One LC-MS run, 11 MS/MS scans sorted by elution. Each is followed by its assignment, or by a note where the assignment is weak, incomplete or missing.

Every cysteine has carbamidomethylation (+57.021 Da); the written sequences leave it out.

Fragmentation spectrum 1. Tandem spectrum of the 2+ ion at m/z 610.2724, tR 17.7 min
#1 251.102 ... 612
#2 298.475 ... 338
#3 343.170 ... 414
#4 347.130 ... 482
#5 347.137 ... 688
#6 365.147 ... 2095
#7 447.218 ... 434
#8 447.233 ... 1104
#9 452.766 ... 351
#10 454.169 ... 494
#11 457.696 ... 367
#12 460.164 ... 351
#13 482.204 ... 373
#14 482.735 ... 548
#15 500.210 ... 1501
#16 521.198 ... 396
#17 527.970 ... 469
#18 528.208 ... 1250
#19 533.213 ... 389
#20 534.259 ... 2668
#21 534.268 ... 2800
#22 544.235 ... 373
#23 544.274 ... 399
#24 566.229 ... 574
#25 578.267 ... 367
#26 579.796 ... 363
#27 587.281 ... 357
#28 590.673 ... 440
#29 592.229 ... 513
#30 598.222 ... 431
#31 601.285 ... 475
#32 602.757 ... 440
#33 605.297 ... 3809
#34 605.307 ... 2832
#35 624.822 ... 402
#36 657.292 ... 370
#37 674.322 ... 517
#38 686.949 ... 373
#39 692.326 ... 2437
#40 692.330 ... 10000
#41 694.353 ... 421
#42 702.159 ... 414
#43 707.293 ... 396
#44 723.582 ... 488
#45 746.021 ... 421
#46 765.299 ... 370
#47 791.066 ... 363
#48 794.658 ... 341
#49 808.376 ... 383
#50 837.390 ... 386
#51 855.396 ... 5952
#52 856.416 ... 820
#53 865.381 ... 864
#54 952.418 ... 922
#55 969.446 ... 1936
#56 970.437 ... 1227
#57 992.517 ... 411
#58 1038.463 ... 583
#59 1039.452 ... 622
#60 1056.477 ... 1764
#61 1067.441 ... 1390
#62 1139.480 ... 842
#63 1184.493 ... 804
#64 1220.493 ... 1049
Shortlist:
#1 YSNYSASSNAR (99%)
What each peak is: 447.233: y(4) | 534.259: y(5) +S | 605.297: y(6) +A | 692.330: y(7) +S | 855.396: y(8) +Y | 969.446: y(9) +N | 1056.477: y(10) +S | 251.102: b(2) +YS | 365.147: b(3) +N | 528.208: b(4) +Y | 343.170: y(3)-NH3 | 587.281: y(6)-H2O | 674.322: y(7)-H2O | 837.390: y(8)-H2O | 952.418: y(9)-NH3 | 1038.463: y(10)-H2O | 1039.452: y(10)-NH3 | 347.137: b(3)-H2O | 598.222: b(5)-NH3

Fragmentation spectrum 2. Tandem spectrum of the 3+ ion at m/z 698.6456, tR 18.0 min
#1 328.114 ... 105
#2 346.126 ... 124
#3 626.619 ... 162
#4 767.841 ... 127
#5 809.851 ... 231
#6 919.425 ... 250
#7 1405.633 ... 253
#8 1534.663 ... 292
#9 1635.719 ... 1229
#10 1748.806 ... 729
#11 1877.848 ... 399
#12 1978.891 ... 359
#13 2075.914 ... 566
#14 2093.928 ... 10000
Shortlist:
#1 DTEITENKEDTENREDR (90%)
What each peak is: 919.425: y(7) | 1405.633: y(11) | 1534.663: y(12) +E | 767.841: y(12)++ | 1635.719: y(13) +T | 1748.806: y(14) +I | 1877.848: y(15) +E | 626.619: y(15)+++ | 1978.891: y(16) +T | 346.126: b(3) +DTE | 809.851: y(13)-NH3++ | 328.114: b(3)-H2O | 2093.928: prec

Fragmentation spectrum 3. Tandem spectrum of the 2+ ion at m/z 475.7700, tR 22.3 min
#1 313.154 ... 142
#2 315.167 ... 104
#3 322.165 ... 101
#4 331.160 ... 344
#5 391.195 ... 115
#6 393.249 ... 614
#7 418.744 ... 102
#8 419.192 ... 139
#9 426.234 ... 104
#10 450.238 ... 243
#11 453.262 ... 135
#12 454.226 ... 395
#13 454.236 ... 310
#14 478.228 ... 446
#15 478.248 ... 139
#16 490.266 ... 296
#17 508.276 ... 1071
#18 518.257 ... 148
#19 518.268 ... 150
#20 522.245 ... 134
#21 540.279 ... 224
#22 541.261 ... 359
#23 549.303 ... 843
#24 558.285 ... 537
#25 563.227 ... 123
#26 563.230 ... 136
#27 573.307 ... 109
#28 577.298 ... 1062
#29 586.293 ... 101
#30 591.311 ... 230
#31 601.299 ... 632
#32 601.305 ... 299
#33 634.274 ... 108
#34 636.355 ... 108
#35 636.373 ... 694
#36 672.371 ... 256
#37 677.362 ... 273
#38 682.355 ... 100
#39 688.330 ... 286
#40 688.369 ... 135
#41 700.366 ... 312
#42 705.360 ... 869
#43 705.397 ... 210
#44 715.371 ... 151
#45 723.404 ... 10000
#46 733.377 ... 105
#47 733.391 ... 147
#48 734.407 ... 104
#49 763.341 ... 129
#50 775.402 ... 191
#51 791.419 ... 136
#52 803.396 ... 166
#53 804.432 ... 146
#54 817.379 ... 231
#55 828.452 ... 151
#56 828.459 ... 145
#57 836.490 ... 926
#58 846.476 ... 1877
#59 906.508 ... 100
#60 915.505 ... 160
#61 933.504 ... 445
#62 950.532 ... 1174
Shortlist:
#1 NISKDFVK (99%)
What each peak is: 393.249: y(3) +FVK | 508.276: y(4) +D | 636.373: y(5) +K | 723.404: y(6) +S | 836.490: y(7) +I | 418.744: y(7)++ | 315.167: b(3) +NIS | 558.285: b(5) +KD | 705.360: b(6) +F | 804.432: b(7) +V | 490.266: y(4)-H2O | 705.397: y(6)-H2O | 426.234: b(4)-NH3 | 540.279: b(5)-H2O | 541.261: b(5)-NH3 | 688.330: b(6)-NH3 | 677.362: a(6) | 950.532: prec | 313.154: int SKD-H2O | 331.160: int SKD | 478.228: int SKDF

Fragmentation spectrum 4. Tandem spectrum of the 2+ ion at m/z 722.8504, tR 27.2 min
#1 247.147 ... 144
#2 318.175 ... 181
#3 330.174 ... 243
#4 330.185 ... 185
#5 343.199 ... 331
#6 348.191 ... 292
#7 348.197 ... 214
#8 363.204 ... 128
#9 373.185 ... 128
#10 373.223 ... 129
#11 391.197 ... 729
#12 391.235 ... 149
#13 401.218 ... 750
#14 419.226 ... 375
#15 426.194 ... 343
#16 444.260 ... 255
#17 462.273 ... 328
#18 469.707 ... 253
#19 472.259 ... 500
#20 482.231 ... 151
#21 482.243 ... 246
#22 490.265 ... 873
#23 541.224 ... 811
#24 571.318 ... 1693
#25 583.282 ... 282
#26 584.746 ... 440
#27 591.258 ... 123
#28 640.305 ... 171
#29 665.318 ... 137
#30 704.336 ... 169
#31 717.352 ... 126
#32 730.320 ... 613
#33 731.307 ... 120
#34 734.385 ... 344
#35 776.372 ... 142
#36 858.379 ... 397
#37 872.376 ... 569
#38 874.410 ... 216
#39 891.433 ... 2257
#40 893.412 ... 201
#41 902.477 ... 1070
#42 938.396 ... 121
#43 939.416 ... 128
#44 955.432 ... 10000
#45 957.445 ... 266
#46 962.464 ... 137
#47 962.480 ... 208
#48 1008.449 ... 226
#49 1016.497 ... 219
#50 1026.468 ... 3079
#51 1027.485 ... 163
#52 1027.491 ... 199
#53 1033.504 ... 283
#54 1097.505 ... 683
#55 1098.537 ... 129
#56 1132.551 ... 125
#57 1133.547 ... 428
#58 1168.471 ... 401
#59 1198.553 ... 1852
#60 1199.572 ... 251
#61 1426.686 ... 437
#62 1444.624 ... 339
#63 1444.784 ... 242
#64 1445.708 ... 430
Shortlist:
#1 FVTAAPQM[Oxidation]TYSGR (99%)
What each peak is: 482.231: y(4) | 583.282: y(5) +T | 730.320: y(6) +M[Oxidation] | 858.379: y(7) +Q | 955.432: y(8) +P | 1026.468: y(9) +A | 1097.505: y(10) +A | 1198.553: y(11) +T | 247.147: b(2) +FV | 348.191: b(3) +T | 419.226: b(4) +A | 490.265: b(5) +A | 891.433: y(8)-CH4SO | 938.396: y(8)-NH3 | 469.707: y(8)-NH3++ | 962.464: y(9)-CH4SO | 1008.449: y(9)-H2O | 1033.504: y(10)-CH4SO | 640.305: y(12)-H2O++ | 330.185: b(3)-H2O | 401.218: b(4)-H2O | 472.259: b(5)-H2O | 391.235: a(4) | 462.273: a(5) | 343.199: int VTAA

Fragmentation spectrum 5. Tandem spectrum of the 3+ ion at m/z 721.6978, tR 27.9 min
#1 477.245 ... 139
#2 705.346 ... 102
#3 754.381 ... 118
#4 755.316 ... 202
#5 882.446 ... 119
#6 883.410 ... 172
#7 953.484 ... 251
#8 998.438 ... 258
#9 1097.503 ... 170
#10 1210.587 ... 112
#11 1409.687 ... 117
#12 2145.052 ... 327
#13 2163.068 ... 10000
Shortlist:
#1 NTGRPLDQALVDKCEYQR (90%)
What each peak is: 755.316: y(5) | 883.410: y(6) +K | 998.438: y(7) +D | 1097.503: y(8) +V | 1210.587: y(9) +L | 1409.687: y(11) +QA | 705.346: y(11)++ | 754.381: b(7) | 882.446: b(8) +Q | 953.484: b(9) +A | 477.245: b(9)++ | 2163.068: prec

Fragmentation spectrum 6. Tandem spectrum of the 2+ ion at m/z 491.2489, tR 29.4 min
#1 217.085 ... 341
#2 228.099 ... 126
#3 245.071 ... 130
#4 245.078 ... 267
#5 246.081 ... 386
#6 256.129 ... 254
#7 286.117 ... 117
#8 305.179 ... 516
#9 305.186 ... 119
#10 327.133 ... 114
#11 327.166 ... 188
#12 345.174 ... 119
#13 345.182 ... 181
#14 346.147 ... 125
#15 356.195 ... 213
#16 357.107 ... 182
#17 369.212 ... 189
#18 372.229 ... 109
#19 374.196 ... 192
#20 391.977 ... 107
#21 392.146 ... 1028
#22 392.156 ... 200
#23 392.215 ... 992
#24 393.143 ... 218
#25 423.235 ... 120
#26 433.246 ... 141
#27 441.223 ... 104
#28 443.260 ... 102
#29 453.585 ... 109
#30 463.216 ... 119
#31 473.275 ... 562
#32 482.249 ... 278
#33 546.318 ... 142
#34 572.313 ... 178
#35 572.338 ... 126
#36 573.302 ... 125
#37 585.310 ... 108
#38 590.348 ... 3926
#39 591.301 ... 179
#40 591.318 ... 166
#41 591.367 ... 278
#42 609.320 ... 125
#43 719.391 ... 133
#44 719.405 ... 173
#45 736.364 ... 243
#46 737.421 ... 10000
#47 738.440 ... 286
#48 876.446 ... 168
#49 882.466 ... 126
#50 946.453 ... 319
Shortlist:
#1 EDFVKESK (35%)
#2 something unlisted (65%)
What each peak is: 590.348: y(5) | 737.421: y(6) +F | 369.212: y(6)++ | 245.078: b(2) +ED | 392.146: b(3) +F | 345.174: y(3)-H2O | 473.275: y(4)-H2O | 572.338: y(5)-H2O | 719.405: y(6)-H2O | 217.085: a(2) | 482.249: prec-H2O++

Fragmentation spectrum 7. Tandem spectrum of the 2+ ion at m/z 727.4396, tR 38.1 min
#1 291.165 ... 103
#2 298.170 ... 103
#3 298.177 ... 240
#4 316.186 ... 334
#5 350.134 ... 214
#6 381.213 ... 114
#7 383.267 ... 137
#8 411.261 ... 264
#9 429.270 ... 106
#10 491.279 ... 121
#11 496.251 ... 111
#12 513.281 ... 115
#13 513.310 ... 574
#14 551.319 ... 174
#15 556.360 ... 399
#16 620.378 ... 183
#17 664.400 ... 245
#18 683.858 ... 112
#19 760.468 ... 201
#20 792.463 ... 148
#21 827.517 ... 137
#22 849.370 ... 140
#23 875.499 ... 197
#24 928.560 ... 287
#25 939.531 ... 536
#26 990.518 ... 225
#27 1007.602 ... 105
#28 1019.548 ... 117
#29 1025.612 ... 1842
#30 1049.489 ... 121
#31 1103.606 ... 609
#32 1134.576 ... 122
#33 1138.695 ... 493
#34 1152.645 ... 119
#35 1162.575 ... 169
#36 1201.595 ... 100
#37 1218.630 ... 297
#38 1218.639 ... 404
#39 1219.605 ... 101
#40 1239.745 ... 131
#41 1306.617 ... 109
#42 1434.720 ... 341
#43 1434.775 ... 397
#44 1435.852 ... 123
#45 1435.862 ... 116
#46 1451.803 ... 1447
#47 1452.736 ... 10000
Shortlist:
#1 TLTLPTTGIPVGKR (90%)
What each peak is: 556.360: y(5) | 827.517: y(8) +TGI | 928.560: y(9) +T | 1025.612: y(10) +P | 513.310: y(10)++ | 1138.695: y(11) +L | 1239.745: y(12) +T | 620.378: y(12)++ | 316.186: b(3) +TLT | 429.270: b(4) +L | 1007.602: y(10)-H2O | 298.177: b(3)-H2O | 411.261: b(4)-H2O
Apparently also in the isolation window: GKNNVFQIGLAYK/2 at m/z 726.40, with 381.213: y(3) | 513.281: b(5) | 551.319: y(5) | 664.400: y(6) | 792.463: y(7) | 939.531: y(8) | 1152.645: y(10)

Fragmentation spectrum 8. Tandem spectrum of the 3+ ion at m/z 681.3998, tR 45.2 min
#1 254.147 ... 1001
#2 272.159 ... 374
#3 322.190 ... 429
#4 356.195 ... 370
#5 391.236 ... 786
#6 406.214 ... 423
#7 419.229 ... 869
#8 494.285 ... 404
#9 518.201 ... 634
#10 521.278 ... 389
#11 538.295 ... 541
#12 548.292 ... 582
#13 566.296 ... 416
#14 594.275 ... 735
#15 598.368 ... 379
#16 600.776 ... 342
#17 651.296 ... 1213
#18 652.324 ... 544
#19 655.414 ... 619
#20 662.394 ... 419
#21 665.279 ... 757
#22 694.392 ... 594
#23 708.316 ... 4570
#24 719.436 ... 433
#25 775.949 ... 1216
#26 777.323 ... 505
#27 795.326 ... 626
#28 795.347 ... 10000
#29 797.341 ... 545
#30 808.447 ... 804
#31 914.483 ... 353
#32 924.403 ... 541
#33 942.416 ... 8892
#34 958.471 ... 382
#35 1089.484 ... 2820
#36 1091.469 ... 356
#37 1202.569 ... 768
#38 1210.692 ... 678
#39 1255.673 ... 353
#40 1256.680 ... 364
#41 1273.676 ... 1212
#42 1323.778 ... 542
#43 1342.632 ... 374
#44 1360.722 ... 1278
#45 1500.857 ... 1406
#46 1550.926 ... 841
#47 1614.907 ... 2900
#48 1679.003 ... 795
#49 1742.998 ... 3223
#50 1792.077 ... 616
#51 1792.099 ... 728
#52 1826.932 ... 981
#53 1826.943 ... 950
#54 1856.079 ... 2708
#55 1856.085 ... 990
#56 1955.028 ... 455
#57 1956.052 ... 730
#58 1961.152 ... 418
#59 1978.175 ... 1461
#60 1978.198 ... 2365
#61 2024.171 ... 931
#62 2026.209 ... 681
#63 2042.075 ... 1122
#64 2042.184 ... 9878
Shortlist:
#1 SVIKNIIVLDM[Oxidation]AGREVLR (90%)
What each peak is: 694.392: y(12)++ | 1500.857: y(13) +I | 1614.907: y(14) +N | 1742.998: y(15) +K | 1856.079: y(16) +I | 655.414: b(6) | 1210.692: y(11)-CH4SO | 1256.680: y(11)-H2O | 1323.778: y(12)-CH4SO | 662.394: y(12)-CH4SO++ | 1679.003: y(15)-CH4SO | 1792.077: y(16)-CH4SO | 2042.184: prec
Apparently also in the isolation window: GTLFFSGGGMQMK/2 at m/z 680.83, with 272.159: b(3) | 406.214: y(3) | 419.229: b(4) | 566.296: b(5) | 594.275: y(5) | 651.296: y(6) | 708.316: y(7) | 795.347: y(8) | 942.416: y(9) | 1089.484: y(10) | 1202.569: y(11)

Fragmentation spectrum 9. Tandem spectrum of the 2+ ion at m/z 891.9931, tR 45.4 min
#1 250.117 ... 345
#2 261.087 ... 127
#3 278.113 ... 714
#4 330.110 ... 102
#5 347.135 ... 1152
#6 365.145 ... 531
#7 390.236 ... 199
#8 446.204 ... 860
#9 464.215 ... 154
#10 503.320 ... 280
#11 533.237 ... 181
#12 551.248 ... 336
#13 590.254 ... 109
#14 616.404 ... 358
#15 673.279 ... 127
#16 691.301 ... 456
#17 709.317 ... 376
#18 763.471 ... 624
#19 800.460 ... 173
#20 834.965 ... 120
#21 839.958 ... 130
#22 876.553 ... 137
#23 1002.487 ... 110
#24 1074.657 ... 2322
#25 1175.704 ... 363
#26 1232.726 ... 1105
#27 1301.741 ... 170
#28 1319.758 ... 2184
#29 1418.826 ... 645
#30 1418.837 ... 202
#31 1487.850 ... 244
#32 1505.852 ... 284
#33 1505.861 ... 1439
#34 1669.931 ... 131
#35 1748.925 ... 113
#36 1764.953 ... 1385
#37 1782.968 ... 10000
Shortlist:
#1 NYSVSGTPTIFLLDKK (99%)
What each peak is: 390.236: y(3) +DKK | 503.320: y(4) +L | 616.404: y(5) +L | 763.471: y(6) +F | 876.553: y(7) +I | 1074.657: y(9) +PT | 1175.704: y(10) +T | 1232.726: y(11) +G | 1319.758: y(12) +S | 1418.826: y(13) +V | 1505.861: y(14) +S | 834.965: y(15)++ +Y | 278.113: b(2) +NY | 365.145: b(3) +S | 464.215: b(4) +V | 551.248: b(5) +S | 709.317: b(7) +GT | 1301.741: y(12)-H2O | 1487.850: y(14)-H2O | 261.087: b(2)-NH3 | 347.135: b(3)-H2O | 446.204: b(4)-H2O | 533.237: b(5)-H2O | 590.254: b(6)-H2O | 691.301: b(7)-H2O | 1002.487: b(10)-H2O | 250.117: a(2) | 1782.968: prec

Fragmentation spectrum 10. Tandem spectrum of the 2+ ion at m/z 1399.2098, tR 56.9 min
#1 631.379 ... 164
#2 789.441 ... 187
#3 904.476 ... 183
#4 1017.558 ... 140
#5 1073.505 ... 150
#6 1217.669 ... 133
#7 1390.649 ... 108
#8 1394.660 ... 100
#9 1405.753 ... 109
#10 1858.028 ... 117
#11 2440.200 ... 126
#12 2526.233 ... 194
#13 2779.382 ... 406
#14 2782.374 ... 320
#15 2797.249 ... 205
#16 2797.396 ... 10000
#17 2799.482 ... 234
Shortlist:
#1 ATVSGTADSSTIEATTSSIIDGTNLLSGK (90%)
What each peak is: 631.379: y(6) | 789.441: y(8) +GT | 904.476: y(9) +D | 1017.558: y(10) +I | 1217.669: y(12) +SI | 1405.753: y(14) +TS | 2526.233: y(26) | 1073.505: b(12)-H2O | 2797.396: prec

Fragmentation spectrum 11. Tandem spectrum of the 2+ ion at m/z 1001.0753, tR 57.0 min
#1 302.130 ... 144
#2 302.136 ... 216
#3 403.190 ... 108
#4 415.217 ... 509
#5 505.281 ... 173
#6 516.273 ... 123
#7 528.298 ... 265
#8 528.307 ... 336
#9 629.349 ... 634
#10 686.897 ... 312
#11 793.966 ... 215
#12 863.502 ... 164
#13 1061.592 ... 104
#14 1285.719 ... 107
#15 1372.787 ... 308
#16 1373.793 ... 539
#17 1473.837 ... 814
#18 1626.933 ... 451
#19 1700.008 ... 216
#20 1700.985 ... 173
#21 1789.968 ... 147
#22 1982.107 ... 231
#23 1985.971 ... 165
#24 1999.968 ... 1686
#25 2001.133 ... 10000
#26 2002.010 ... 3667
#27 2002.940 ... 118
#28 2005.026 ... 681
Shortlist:
#1 SDVIITPTITKDIVNIMK (90%)
What each peak is: 505.281: y(4) | 1061.592: y(9) | 1372.787: y(12) +PTI | 686.897: y(12)++ | 1473.837: y(13) +T | 793.966: y(14)++ +I | 1700.008: y(15) +I | 302.136: b(3) +SDV | 415.217: b(4) +I | 528.307: b(5) +I | 629.349: b(6) +T | 2001.133: prec

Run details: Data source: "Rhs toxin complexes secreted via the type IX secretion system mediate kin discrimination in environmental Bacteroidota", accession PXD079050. The sample was taken from Chryseobacterium nematophagum. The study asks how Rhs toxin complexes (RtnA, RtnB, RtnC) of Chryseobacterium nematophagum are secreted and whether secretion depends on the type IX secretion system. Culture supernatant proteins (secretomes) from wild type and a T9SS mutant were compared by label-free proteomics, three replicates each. The sample: material: culture supernatant (secreted proteins); genotype: wild type; time: overnight culture; extract: TCA precipitation. The enzyme used for digestion was trypsin. Spectrometer: timsTOF HT.